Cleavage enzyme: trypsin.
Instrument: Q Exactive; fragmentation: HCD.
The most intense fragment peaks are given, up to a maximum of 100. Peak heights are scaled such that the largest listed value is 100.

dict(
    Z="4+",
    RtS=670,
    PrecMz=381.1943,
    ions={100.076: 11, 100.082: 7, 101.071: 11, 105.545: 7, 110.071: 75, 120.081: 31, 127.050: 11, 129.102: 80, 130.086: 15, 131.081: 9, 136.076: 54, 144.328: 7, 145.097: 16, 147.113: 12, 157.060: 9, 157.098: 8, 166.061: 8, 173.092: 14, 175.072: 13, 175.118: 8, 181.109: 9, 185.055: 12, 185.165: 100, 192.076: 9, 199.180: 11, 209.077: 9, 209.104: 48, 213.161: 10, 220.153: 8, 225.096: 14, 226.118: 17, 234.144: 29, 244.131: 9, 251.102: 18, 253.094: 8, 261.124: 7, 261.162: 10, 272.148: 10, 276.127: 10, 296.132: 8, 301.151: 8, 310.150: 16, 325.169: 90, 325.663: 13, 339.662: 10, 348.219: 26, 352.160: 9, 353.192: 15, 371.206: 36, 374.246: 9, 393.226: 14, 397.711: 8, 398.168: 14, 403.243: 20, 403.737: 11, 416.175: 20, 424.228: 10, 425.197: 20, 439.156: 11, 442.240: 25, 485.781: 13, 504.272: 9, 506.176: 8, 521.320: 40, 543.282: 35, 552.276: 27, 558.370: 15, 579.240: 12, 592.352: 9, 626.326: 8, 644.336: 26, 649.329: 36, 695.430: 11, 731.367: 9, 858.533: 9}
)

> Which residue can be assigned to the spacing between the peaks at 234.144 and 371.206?
Delta = 137.062; match: histidine (H) (residue mass 137.059).

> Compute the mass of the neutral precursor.
Applying (m/z − 1.00728) × 4 yields 1520.748 Da.

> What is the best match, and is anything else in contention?
IVGDKDYSTTAHSK [very strong]

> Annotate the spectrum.
110.07 → immonium H
129.10 → y1-H2O
130.09 → y1-NH3
136.08 → immonium Y
147.11 → y1
185.17 → a2
213.16 → b2
234.14 → y2
272.15 → y5²⁺
296.13 → int AHS
301.15 → int GDK
310.15 → int TAH
353.19 → y3-H2O
371.21 → y3
416.18 → int GDKD
424.23 → y4-H2O
442.24 → y4
543.28 → y5
626.33 → y6-H2O
644.34 → y6
731.37 → y7